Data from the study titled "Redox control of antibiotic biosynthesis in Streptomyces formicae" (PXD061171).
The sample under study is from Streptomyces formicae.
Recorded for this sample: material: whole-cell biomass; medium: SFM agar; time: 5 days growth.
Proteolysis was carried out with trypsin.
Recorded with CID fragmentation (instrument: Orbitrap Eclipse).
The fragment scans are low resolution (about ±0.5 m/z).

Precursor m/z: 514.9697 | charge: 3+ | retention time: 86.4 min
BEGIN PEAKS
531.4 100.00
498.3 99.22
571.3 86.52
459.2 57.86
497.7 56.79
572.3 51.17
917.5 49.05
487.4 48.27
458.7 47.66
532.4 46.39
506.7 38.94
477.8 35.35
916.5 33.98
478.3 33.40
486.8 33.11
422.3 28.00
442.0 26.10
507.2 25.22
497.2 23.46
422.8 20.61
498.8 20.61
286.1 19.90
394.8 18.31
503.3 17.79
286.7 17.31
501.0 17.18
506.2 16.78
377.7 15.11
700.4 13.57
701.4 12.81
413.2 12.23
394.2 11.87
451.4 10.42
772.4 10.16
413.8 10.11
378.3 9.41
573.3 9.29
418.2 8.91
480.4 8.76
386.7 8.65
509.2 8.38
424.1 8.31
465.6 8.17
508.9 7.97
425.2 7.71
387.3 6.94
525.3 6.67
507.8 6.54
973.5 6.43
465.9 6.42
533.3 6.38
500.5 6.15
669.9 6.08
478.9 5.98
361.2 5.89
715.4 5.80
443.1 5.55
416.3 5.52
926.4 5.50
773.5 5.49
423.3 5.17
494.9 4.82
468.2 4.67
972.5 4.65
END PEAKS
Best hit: [+304.2071]-LLPSGAEPLWR, 99%
Modifications: a TMTpro tag on the N-terminus
Formula: C66[13C]7H116N16[15N]2O18
Calculated monoisotopic mass: 1541.8891 Da
Share of listed intensity explained: 38%
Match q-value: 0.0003
Order not shown by the fragments: P8-L9, W10-R11
Ion assignments:
y2: 361.2
b5++ or y6++: 386.7
b6-H2O++: 413.2
b1: 418.2
b6++: 422.3
y8++: 458.7
b7-H2O++: 477.8
b7++: 486.8
a2: 503.3
y9++: 506.7
precursor-H2O+++: 509.2
b2: 531.4
b2 13C: 532.4
y4: 571.3
y5: 700.4
b4: 715.4
b5: 772.4
b5 13C: 773.5
b7: 972.5